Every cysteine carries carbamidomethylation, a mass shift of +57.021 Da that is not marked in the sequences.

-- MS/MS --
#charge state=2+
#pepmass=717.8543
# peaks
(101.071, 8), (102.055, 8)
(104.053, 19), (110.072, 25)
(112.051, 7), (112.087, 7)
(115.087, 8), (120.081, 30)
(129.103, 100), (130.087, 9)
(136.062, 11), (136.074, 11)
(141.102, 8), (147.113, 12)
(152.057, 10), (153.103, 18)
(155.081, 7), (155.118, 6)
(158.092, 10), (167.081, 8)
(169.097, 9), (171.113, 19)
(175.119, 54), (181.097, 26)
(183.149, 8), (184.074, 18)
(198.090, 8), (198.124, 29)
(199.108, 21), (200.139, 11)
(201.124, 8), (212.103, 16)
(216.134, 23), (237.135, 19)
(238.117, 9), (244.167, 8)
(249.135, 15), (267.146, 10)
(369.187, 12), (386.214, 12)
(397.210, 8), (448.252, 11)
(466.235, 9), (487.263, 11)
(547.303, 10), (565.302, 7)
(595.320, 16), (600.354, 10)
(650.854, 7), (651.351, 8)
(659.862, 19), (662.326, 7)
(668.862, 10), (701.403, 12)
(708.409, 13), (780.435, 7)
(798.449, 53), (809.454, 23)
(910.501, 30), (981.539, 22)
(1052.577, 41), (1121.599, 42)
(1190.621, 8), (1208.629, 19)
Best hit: KSS[Phospho]AATTLFSSVR (98%)
PTMs: phosphorylation on S3
Mass error: +1.7 ppm
Observed mass: 1433.694 Da
Residues whose order the peaks leave open: K1-S2, S10-V12
Matched peaks:
- imm R-NH3, 112.087
- imm F, 120.081
- y1-NH3, 158.092
- y1, 175.119
- b2-H2O, 198.124
- b2-NH3, 199.108
- b2, 216.134
- y4, 448.252
- y5, 595.320
- prec-H3PO4(2+), 668.862
- y6, 708.409
- y7, 809.454
- y8, 910.501
- y9, 981.539
- y10, 1052.577
- y11-H3PO4, 1121.599
- y12-H3PO4, 1208.629

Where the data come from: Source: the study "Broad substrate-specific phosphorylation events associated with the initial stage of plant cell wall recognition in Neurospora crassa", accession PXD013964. The sample under study is from Neurospora crassa. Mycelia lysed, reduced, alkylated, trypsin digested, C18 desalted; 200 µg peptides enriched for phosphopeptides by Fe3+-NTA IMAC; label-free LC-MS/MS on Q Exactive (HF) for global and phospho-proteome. Sample details: strain: FGSC 2489; genotype: wild type; medium: Vogel's salts, pre-grown on 2% sucrose; treatment: D-xylose; dose: 2 mM; time: 2 minute; extract: IMAC phosphopeptide enrichment. The enzyme used for digestion was trypsin.